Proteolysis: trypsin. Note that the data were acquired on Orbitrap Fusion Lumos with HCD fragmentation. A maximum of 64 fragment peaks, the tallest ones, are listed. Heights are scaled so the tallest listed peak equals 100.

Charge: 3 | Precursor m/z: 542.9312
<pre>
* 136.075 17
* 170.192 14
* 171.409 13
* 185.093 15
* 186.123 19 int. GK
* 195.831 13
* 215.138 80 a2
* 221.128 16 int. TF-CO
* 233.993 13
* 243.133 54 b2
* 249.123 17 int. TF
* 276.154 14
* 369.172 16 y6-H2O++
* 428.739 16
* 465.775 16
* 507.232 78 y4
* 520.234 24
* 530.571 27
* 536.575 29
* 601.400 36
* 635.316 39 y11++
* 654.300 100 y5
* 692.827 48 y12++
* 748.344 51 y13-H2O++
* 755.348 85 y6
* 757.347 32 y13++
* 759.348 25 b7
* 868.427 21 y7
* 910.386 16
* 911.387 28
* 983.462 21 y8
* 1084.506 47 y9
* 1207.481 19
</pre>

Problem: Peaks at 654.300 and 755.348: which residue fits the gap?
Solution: With a residue mass of 101.048, threonine (T) matches the gap of 101.048.

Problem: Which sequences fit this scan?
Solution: IEDGKTDITFTC(+57.02)AR (confidence 99%)

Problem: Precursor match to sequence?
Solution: Theoretical m/z 542.9313; mass error -0.1 ppm.